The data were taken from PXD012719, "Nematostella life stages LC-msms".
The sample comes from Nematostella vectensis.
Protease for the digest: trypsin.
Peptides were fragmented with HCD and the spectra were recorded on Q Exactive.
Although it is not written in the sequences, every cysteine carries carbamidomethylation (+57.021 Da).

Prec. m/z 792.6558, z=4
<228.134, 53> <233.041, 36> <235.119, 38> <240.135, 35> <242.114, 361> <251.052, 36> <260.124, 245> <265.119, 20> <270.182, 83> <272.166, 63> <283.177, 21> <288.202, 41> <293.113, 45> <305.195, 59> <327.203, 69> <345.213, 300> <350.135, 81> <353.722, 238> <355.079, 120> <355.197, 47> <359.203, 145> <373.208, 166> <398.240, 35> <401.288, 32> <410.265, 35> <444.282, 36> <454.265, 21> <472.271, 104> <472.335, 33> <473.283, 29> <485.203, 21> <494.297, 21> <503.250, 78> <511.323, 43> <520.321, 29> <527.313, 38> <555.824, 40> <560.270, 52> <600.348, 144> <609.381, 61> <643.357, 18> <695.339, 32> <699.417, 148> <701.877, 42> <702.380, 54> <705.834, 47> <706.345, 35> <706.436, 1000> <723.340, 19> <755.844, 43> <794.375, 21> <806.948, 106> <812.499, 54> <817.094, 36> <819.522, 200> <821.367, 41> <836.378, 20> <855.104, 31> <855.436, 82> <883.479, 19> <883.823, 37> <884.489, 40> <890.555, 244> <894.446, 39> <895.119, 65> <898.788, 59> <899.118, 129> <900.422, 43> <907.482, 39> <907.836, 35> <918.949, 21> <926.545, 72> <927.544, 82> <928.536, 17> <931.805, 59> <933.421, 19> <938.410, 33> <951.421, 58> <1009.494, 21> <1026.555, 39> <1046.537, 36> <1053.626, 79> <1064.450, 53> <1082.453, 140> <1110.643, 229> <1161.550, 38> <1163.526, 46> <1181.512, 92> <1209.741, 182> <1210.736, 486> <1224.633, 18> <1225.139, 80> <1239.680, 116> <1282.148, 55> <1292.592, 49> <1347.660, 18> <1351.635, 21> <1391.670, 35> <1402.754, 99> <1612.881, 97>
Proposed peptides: {"TTGVVFDSGDGVSHN(-nh3)VPIYEGYALPHAILR": "35%"}
Precursor neutral mass: 3166.594 Da
Fragment annotation: [(288.202, "y2"), (401.288, "y3"), (609.381, "y5"), (305.195, "y5 2+"), (706.436, "y6"), (353.722, "y6 2+"), (819.522, "y7"), (410.265, "y7 2+"), (890.555, "y8"), (1053.626, "y9"), (527.313, "y9 2+"), (1110.643, "y10"), (555.824, "y10 2+"), (1239.680, "y11"), (1402.754, "y12"), (701.877, "y12 2+"), (1612.881, "y14"), (806.948, "y14 2+"), (1224.633, "y23 2+"), (1282.148, "y24 2+"), (855.104, "y24 3+"), (260.124, "b3"), (345.213, "y6-NH3 2+"), (242.114, "b3-H2O"), (235.119, "int. PH"), (265.119, "int. YE-CO"), (293.113, "int. YE"), (350.135, "int. FDS"), (503.250, "int. PIYE"), (560.270, "int. PIYEG"), (723.340, "int. PIYEGY"), (702.380, "y12 2+ isotope"), (855.436, "y24 3+ isotope")]